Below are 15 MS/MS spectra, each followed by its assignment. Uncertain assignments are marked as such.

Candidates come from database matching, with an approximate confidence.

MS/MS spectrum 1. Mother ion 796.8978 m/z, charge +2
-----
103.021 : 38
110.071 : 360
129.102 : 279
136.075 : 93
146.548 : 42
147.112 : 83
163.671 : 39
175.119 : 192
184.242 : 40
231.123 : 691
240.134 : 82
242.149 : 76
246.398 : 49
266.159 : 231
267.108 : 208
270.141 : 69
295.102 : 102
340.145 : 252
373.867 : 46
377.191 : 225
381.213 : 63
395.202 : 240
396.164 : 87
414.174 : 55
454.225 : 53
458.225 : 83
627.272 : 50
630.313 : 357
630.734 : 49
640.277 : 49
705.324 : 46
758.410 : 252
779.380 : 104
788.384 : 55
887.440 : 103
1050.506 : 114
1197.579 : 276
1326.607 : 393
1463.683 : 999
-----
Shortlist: {"KHEFYEKPTQER selected as M+1": "99%"}
Fragment annotation: 110.07 -> immonium H, 136.08 -> immonium Y, 175.12 -> y1, 266.16 -> b2, 267.11 -> HE internal, 377.19 -> b3-H2O, 395.20 -> b3, 396.16 -> HEF-H2O internal, 414.17 -> HEF internal, 630.31 -> y5, 705.32 -> b5, 758.41 -> y6, 887.44 -> y7, 1050.51 -> y8, 1197.58 -> y9, 1326.61 -> y10, 1463.68 -> y11

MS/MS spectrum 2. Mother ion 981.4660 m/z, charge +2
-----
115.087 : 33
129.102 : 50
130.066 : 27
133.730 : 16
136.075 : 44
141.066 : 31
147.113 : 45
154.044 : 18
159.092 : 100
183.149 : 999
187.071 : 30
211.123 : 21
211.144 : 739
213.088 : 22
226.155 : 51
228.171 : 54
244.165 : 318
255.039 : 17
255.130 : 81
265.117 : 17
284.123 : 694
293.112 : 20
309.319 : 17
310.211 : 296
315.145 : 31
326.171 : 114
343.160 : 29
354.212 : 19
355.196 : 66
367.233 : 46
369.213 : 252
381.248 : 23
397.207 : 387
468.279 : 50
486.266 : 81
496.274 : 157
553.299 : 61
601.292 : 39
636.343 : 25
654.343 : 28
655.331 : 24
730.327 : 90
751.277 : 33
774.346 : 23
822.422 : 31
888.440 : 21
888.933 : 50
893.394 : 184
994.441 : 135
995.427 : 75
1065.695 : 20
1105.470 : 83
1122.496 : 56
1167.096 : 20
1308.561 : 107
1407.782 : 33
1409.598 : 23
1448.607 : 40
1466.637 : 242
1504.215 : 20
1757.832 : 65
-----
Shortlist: {"ADPIVGTWQTYEDNQPK": "99%"}
Fragment annotation: 129.10 -> y1-H2O, 136.08 -> immonium Y, 147.11 -> y1, 159.09 -> immonium W, 183.15 -> PI-CO internal, 187.07 -> b2, 211.14 -> PI internal, 213.09 -> DP internal, 226.16 -> y2-H2O, 244.17 -> y2, 265.12 -> TY internal, 284.12 -> b3, 293.11 -> YE internal, 310.21 -> PIV internal, 315.15 -> WQ internal, 326.17 -> DPI internal, 354.21 -> y3-H2O, 355.20 -> y3-NH3, 367.23 -> PIVG internal, 369.21 -> a4, 397.21 -> b4, 468.28 -> a5, 486.27 -> y4, 496.27 -> b5, 553.30 -> b6, 601.29 -> y5, 636.34 -> b7-H2O, 654.34 -> b7, 730.33 -> y6, 774.35 -> y13-H2O 2+, 822.42 -> b8-H2O, 888.44 -> y15 2+, 893.39 -> y7, 994.44 -> y8, 1105.47 -> y9-NH3, 1122.50 -> y9, 1308.56 -> y10, 1466.64 -> y12, 1757.83 -> y15-H2O

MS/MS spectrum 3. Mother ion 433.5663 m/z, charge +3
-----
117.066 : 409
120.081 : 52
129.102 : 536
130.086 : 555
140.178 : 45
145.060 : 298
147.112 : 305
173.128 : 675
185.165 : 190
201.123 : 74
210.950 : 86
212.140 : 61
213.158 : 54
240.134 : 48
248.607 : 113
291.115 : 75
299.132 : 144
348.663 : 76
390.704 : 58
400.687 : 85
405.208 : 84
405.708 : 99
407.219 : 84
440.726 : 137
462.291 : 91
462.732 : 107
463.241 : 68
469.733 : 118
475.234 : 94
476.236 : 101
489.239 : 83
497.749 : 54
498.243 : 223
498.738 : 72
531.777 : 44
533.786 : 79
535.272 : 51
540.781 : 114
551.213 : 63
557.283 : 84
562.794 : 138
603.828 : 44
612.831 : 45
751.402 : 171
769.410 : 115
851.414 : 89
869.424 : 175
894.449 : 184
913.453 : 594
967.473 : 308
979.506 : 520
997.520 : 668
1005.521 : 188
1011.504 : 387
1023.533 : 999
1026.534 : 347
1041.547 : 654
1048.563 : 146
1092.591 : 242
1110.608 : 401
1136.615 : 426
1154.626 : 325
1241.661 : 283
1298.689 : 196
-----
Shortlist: {"GSIVETVLTTLK with a calcium ion in place of two protons (+37.947 Da); the site is not settled": "35%"}
Fragment annotation: 117.07 -> a2, 129.10 -> y1-H2O, 130.09 -> y1-NH3, 145.06 -> b2, 147.11 -> y1, 240.13 -> b3-H2O, 462.29 -> y4, 462.73 -> y8-H2O 2+, 1023.53 -> y9-H2O, 1041.55 -> y9, 1136.62 -> y10-H2O, 1154.63 -> y10, 1241.66 -> y11, 1298.69 -> precursor

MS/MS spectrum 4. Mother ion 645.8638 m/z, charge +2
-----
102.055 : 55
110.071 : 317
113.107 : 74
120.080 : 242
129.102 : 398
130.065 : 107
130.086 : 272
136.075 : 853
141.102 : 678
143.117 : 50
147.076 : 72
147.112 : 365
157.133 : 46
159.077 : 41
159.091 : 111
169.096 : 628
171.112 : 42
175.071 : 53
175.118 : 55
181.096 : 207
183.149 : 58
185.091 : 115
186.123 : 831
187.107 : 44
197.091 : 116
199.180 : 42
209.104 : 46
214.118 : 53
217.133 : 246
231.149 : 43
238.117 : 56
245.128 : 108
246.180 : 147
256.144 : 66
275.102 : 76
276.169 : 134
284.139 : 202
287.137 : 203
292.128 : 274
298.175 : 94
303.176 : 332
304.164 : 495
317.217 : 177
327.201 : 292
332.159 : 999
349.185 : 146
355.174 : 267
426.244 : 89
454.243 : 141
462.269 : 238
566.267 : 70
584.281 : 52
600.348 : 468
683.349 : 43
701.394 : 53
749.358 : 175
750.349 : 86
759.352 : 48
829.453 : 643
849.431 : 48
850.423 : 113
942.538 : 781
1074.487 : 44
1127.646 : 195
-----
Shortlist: {"YK[Carbamidomethyl]IGATPWAVK": "90%"}
Fragment annotation: 129.10 -> y1-H2O, 130.09 -> y1-NH3, 136.08 -> immonium Y, 143.12 -> IG-CO internal, 147.11 -> y1, 159.09 -> immonium W, 171.11 -> IG internal, 246.18 -> y2, 256.14 -> PW-CO internal, 284.14 -> PW internal, 317.22 -> y3, 332.16 -> b2-NH3, 349.19 -> b2, 355.17 -> PWA internal, 454.24 -> PWAV internal, 462.27 -> b3, 600.35 -> y5, 701.39 -> y6, 829.45 -> y8, 942.54 -> y9, 1127.65 -> y10

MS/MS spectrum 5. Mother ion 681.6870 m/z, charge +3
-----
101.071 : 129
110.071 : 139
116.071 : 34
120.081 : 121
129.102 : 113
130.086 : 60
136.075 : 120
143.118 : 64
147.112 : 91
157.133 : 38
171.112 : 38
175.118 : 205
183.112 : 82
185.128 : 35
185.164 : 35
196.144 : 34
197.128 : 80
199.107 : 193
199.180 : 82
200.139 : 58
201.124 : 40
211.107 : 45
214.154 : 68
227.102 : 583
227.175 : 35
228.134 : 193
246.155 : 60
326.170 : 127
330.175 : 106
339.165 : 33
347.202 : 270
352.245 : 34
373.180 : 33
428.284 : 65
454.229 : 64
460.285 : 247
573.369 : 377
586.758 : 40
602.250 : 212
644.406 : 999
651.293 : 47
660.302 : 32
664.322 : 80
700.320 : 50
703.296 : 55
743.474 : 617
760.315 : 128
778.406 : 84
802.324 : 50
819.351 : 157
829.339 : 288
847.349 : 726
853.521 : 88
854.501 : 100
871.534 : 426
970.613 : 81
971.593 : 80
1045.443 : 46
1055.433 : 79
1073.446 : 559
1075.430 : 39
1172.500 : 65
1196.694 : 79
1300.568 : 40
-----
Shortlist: {"RSENDTGSPEVQVALLTAR": "99%"}
Fragment annotation: 101.07 -> immonium Q, 143.12 -> VA-CO internal, 157.13 -> AL-CO internal, 171.11 -> VA internal, 175.12 -> y1, 185.13 -> AL internal, 199.11 -> PE-CO internal, 199.18 -> LL-CO internal, 200.14 -> VQ-CO internal, 227.10 -> PE internal, 227.18 -> LL internal, 228.13 -> VQ internal, 246.16 -> y2, 326.17 -> PEV internal, 330.18 -> y3-NH3, 347.20 -> y3, 373.18 -> b3, 454.23 -> PEVQ internal, 460.29 -> y4, 573.37 -> y5, 586.76 -> b11 2+, 602.25 -> b5, 644.41 -> y6, 700.32 -> b13 2+, 703.30 -> b6, 743.47 -> y7, 760.32 -> b7, 819.35 -> a8, 829.34 -> b8-H2O, 847.35 -> b8, 853.52 -> y8-H2O, 854.50 -> y8-NH3, 871.53 -> y8, 1045.44 -> a10, 1055.43 -> b10-H2O, 1073.45 -> b10, 1172.50 -> b11, 1196.69 -> y11, 1300.57 -> b12

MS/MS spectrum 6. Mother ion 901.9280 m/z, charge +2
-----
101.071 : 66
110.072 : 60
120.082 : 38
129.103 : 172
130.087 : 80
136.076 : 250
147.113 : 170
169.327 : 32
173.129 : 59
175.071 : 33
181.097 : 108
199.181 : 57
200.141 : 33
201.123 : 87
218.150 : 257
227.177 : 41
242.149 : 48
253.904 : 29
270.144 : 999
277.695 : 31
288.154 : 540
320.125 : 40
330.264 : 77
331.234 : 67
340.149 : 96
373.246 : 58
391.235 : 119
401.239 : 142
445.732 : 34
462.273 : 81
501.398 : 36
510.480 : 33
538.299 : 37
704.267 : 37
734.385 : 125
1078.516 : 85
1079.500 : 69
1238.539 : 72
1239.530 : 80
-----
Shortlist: {"SSIIYC[Carbamidomethyl]SEQGSQMLAK selected as M+1": "99%"}
Fragment annotation: 101.07 -> immonium Q, 129.10 -> y1-H2O, 130.09 -> y1-NH3, 136.08 -> immonium Y, 147.11 -> y1, 175.07 -> b2, 199.18 -> II-CO internal, 200.14 -> y2-H2O, 201.12 -> y2-NH3, 218.15 -> y2, 227.18 -> II internal, 270.14 -> b3-H2O, 288.15 -> b3, 331.23 -> y3, 373.25 -> a4, 401.24 -> b4, 462.27 -> y4, 734.39 -> y7, 1078.52 -> y10, 1238.54 -> y11

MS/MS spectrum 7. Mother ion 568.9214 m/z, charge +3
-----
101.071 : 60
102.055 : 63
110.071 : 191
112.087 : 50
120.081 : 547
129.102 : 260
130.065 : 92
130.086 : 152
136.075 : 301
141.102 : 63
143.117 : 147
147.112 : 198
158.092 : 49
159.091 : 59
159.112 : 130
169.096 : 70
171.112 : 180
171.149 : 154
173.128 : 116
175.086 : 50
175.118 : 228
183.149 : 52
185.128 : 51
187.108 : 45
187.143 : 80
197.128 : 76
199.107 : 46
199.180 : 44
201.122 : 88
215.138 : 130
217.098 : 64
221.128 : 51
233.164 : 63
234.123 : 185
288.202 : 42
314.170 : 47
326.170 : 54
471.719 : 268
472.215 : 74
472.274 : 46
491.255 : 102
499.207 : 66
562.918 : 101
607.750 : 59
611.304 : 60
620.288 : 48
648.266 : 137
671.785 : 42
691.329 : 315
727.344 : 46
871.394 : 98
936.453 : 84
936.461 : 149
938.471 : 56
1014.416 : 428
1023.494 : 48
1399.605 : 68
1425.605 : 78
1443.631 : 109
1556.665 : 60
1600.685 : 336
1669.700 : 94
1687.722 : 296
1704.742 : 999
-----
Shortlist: {"NFTIQLGSDAEQTSR plus a calcium ion in place of two protons (+37.947 Da), site not determined": "40%"}
Fragment annotation: 101.07 -> immonium Q, 102.06 -> immonium E, 112.09 -> immonium R-NH3, 120.08 -> immonium F, 158.09 -> y1-NH3, 175.12 -> y1, 234.12 -> a2, 491.26 -> y4, 562.92 -> precursor-H2O 3+, 620.29 -> y5, 691.33 -> y6, 1014.42 -> b9, 1425.61 -> b13-H2O, 1443.63 -> b13, 1704.74 -> precursor

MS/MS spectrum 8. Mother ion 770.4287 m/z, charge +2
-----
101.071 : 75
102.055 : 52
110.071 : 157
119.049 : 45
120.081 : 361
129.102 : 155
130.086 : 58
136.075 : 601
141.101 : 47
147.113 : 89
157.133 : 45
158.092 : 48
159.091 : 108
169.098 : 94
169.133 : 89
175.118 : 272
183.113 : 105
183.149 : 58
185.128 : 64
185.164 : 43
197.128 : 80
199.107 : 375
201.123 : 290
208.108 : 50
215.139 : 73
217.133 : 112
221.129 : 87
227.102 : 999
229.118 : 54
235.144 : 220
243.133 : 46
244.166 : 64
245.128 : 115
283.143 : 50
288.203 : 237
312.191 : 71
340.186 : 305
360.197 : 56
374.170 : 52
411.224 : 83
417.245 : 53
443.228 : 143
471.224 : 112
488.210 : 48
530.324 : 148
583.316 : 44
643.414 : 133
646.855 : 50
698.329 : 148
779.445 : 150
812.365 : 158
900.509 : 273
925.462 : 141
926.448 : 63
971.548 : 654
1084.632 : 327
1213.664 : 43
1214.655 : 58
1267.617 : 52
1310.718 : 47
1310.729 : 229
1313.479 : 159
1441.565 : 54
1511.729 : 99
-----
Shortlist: {"EVPEIAEQIIEIR selected as M+1": "99%"}
Fragment annotation: 101.07 -> immonium Q, 102.06 -> a1, 158.09 -> y1-NH3, 175.12 -> y1, 201.12 -> a2, 229.12 -> b2, 288.20 -> y2, 340.19 -> PEI internal, 411.22 -> PEIA internal, 417.25 -> y3, 530.32 -> y4, 643.41 -> y5, 646.86 -> y11-H2O 2+, 900.51 -> y7, 971.55 -> y8, 1084.63 -> y9, 1213.66 -> y10, 1310.73 -> y11

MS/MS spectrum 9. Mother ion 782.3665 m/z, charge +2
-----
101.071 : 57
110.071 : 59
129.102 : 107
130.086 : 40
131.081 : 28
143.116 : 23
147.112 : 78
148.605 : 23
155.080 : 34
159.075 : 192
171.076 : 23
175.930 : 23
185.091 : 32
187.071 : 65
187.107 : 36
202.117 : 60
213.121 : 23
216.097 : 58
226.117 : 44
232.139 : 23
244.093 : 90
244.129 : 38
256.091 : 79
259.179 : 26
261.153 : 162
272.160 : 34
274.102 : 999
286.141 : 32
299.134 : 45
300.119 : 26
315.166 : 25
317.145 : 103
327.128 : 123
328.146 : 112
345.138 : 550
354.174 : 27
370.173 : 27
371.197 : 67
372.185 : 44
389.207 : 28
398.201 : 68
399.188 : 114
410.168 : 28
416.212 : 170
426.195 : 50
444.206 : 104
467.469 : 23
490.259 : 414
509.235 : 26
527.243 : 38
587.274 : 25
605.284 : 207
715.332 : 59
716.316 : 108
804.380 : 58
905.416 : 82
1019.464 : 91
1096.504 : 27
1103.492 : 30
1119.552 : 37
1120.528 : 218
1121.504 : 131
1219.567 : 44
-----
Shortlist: {"TGDAVTNTAQN[Deamidated]TQNK": "98%"}
Fragment annotation: 101.07 -> immonium Q, 129.10 -> y1-H2O, 130.09 -> y1-NH3, 131.08 -> a2, 147.11 -> y1, 159.08 -> b2, 187.07 -> DA internal, 216.10 -> TN internal, 244.09 -> QN[Deamidated] internal, 244.13 -> y2-NH3, 256.09 -> b3-H2O, 261.15 -> y2, 272.16 -> AVT internal, 274.10 -> b3, 315.17 -> VTN internal, 317.15 -> a4, 327.13 -> b4-H2O, 345.14 -> b4, 372.19 -> y3-NH3, 389.21 -> y3, 416.21 -> a5, 426.20 -> b5-H2O, 444.21 -> b5, 490.26 -> y4, 527.24 -> b6-H2O, 587.27 -> y5-H2O, 605.28 -> y5, 715.33 -> y6-H2O, 716.32 -> y6-NH3, 804.38 -> y7, 905.42 -> y8, 1019.46 -> y9, 1103.49 -> y10-NH3, 1120.53 -> y10

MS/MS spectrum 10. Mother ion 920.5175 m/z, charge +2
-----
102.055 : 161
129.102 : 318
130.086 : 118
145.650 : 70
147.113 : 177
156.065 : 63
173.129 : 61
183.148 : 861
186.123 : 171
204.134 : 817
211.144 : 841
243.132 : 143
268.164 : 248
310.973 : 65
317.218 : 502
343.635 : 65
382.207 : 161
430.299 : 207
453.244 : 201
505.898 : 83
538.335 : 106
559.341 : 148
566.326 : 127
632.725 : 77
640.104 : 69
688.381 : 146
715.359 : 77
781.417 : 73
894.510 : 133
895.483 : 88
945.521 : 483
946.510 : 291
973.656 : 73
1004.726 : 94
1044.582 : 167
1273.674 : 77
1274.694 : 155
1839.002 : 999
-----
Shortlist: {"LPLGNATQVGSLEELLGK selected as M+1": "99%"}
Fragment annotation: 102.06 -> immonium E, 129.10 -> y1-H2O, 130.09 -> y1-NH3, 147.11 -> y1, 183.15 -> a2, 186.12 -> y2-H2O, 204.13 -> y2, 211.14 -> b2, 243.13 -> LE internal, 268.16 -> PLG internal, 317.22 -> y3, 382.21 -> PLGN internal, 430.30 -> y4, 453.24 -> PLGNA internal, 538.34 -> a6, 559.34 -> y5, 566.33 -> b6, 688.38 -> y6, 894.51 -> b9, 945.52 -> y9, 1044.58 -> y10, 1839.00 -> precursor

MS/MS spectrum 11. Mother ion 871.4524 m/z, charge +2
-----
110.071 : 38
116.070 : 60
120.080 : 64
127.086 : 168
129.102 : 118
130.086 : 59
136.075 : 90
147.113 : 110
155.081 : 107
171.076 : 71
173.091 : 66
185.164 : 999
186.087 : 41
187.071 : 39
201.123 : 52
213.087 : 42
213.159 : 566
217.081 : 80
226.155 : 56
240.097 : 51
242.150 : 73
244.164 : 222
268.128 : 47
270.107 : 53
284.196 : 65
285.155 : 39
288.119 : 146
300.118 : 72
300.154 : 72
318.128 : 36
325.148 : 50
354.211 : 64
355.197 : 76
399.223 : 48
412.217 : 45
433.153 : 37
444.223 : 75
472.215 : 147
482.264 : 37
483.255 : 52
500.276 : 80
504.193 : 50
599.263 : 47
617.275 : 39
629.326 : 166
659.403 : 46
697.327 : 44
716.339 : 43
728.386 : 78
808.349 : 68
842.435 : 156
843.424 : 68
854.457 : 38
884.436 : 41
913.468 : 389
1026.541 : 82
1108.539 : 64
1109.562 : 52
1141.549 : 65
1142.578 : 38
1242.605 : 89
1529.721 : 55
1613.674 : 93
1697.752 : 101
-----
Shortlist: unassigned

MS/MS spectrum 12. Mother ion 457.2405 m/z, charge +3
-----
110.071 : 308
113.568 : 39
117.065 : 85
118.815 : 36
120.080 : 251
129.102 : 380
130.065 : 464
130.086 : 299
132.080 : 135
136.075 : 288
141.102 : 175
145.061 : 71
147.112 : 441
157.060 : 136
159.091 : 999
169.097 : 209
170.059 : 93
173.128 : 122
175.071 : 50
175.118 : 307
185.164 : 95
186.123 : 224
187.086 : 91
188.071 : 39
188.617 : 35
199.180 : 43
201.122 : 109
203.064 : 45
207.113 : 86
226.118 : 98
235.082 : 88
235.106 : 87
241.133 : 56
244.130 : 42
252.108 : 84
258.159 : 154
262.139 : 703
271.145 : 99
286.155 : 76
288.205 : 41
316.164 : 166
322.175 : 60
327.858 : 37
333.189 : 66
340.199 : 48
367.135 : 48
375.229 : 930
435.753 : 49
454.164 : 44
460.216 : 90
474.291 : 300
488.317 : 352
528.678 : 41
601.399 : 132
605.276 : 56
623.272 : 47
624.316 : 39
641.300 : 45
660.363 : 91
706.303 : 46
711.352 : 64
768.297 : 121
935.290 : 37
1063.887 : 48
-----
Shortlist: {"SDNHWQLISLR selected as M+1": "99%"}
Fragment annotation: 110.07 -> immonium H, 159.09 -> immonium W, 175.07 -> a2, 175.12 -> y1, 203.06 -> b2, 288.21 -> y2, 367.14 -> DNH internal, 375.23 -> y3, 454.16 -> b4, 488.32 -> y4, 601.40 -> y5, 768.30 -> b6

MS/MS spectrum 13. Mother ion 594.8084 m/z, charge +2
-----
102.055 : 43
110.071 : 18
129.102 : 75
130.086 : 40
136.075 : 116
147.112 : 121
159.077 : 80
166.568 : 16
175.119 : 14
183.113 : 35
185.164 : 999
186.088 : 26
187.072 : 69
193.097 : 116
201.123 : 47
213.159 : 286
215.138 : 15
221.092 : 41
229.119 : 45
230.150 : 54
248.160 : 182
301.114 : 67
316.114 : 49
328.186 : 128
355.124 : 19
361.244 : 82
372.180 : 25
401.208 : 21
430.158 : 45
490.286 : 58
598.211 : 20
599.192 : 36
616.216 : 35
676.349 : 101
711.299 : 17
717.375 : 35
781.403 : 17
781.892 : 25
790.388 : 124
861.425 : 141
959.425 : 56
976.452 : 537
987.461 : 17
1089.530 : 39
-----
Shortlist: {"VLDANGQ[Deamidated]EITK": "75%", "VLDAN[Deamidated]GQEITK": "20%"}
Too few site-determining ions to place the modification firmly.
Fragment annotation for the leading candidate: 102.06 -> immonium E, 129.10 -> y1-H2O, 130.09 -> y1-NH3, 147.11 -> y1, 159.08 -> DA-CO internal, 185.16 -> a2, 186.09 -> AN internal, 187.07 -> DA internal, 201.12 -> LD-CO internal, 213.16 -> b2, 215.14 -> IT internal, 229.12 -> LD internal, 230.15 -> y2-H2O, 248.16 -> y2, 301.11 -> DAN internal, 316.11 -> GQ[Deamidated]E internal, 328.19 -> b3, 361.24 -> y3, 430.16 -> NGQ[Deamidated]E internal, 490.29 -> y4, 676.35 -> y6, 790.39 -> y7, 861.43 -> y8, 959.43 -> y9-NH3, 976.45 -> y9, 1089.53 -> y10

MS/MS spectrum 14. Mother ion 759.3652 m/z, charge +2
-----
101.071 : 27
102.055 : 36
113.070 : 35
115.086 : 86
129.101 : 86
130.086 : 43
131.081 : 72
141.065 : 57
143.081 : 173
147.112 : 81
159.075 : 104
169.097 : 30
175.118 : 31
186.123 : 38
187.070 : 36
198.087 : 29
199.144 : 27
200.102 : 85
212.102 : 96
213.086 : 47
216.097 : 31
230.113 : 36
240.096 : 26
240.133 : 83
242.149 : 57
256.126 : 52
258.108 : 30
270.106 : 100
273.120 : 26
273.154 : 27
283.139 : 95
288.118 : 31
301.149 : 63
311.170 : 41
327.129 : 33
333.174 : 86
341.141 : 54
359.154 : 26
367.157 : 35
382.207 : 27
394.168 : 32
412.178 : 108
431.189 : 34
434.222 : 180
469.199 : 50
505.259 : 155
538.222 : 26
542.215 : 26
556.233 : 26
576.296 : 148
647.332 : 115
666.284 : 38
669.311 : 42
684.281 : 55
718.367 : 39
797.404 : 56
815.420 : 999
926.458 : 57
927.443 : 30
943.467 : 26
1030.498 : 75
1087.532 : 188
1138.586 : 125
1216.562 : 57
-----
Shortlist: {"AAGTEGSQPAAAATGEK selected as M+1": "99%"}
Fragment annotation: 101.07 -> immonium Q, 102.06 -> immonium E, 115.09 -> a2, 129.10 -> y1-H2O, 130.09 -> y1-NH3, 131.08 -> GT-CO internal, 141.07 -> GT-H2O internal, 143.08 -> b2, 147.11 -> y1, 159.08 -> GT internal, 169.10 -> PA internal, 187.07 -> EG internal, 198.09 -> SQ-H2O internal, 200.10 -> b3, 212.10 -> AGT-H2O internal, 216.10 -> SQ internal, 230.11 -> AGT internal, 240.13 -> PAA internal, 270.11 -> GTE-H2O internal, 273.12 -> GSQ internal, 273.15 -> a4, 283.14 -> b4-H2O, 288.12 -> GTE internal, 301.15 -> b4, 311.17 -> PAAA internal, 333.17 -> y3, 359.15 -> AGTE internal, 382.21 -> PAAAA internal, 412.18 -> b5-H2O, 434.22 -> y4, 469.20 -> b6-H2O, 505.26 -> y5, 556.23 -> b7-H2O, 576.30 -> y6, 647.33 -> y7, 718.37 -> y8, 797.40 -> y9-H2O, 815.42 -> y9, 926.46 -> y10-NH3, 1087.53 -> y12

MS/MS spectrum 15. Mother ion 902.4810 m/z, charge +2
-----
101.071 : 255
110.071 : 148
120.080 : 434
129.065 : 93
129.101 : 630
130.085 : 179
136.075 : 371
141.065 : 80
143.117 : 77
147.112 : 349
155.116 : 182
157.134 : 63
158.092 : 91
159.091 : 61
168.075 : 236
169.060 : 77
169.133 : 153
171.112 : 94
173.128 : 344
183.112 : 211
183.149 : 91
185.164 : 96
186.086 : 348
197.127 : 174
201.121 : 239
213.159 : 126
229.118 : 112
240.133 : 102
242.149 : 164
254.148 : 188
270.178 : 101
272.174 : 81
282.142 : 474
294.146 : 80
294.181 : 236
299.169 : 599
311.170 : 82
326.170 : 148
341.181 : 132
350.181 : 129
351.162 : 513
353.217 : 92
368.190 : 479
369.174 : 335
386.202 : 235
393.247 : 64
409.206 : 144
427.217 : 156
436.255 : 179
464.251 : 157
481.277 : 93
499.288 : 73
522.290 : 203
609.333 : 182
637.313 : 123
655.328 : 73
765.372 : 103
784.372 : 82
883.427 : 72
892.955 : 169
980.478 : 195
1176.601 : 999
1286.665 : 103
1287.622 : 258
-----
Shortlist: {"QGLSIQPVETIDEVFK selected as M+1": "99%"}
Fragment annotation: 101.07 -> a1, 120.08 -> immonium F, 129.10 -> y1-H2O, 130.09 -> y1-NH3, 143.12 -> GL-CO internal, 147.11 -> y1, 158.09 -> a2, 168.08 -> b2-H2O, 169.06 -> b2-NH3, 169.13 -> PV-CO internal, 171.11 -> GL internal, 173.13 -> LS-CO internal, 183.11 -> LS-H2O internal, 186.09 -> b2, 197.13 -> PV internal, 201.12 -> LS internal, 229.12 -> VE internal, 242.15 -> IQ internal, 282.14 -> b3-NH3, 294.18 -> y2, 299.17 -> b3, 326.17 -> PVE internal, 368.19 -> b4-H2O, 369.17 -> b4-NH3, 386.20 -> b4, 393.25 -> y3, 427.22 -> PVET internal, 481.28 -> b5-H2O, 499.29 -> b5, 522.29 -> y4, 609.33 -> b6-H2O, 637.31 -> y5, 655.33 -> PVETID internal, 892.96 -> precursor-H2O 2+, 980.48 -> y8, 1176.60 -> y10, 1286.67 -> y11-H2O, 1287.62 -> y11-NH3

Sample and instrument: Proteolysis: trypsin. These spectra were measured on Q Exactive. Peaks come from MaxQuant's processed lists, in which most multiply charged fragments are given as 1+.